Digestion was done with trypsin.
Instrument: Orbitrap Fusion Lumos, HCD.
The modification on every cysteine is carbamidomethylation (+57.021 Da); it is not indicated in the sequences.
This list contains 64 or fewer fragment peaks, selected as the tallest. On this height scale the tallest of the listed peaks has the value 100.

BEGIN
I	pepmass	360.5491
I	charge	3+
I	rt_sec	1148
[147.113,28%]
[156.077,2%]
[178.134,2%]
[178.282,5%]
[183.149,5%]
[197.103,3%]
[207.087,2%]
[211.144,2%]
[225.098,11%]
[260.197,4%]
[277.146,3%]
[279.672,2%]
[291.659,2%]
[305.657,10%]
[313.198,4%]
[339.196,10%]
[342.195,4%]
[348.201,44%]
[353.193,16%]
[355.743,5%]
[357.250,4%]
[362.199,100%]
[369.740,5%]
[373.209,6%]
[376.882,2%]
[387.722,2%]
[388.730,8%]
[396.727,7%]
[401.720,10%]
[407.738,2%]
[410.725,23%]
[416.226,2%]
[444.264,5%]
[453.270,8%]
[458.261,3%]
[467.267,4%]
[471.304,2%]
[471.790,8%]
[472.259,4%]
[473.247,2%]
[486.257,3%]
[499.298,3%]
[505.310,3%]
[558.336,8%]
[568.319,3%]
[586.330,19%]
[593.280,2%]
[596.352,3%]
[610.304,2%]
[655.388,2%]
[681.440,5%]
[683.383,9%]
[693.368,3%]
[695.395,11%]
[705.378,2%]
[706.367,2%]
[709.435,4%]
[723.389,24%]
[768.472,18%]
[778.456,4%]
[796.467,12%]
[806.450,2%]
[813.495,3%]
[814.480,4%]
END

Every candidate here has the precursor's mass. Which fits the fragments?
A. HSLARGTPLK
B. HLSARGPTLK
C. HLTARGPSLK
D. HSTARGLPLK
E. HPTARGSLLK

Selected: D, HSTARGLPLK.

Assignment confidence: very high
Fragment ions: 362.199 b7++; 147.113 y1; 723.389 b7; 410.725 b8++; 353.193 b7-H2O++; 225.098 b2; 695.395 a7; 401.720 b8-H2O++; 305.657 b6++; 471.790 y9++; 183.149 internal-LP-CO; 467.267 b9++; 357.250 y3; 260.197 y2; 197.103 a2; 277.146 b5++; 458.261 b9-H2O++; 207.087 b2-H2O; 593.280 b6-NH3; 706.367 b7-NH3; 705.378 b7-H2O; 610.304 b6; 211.144 internal-LP; 416.226 internal-STAR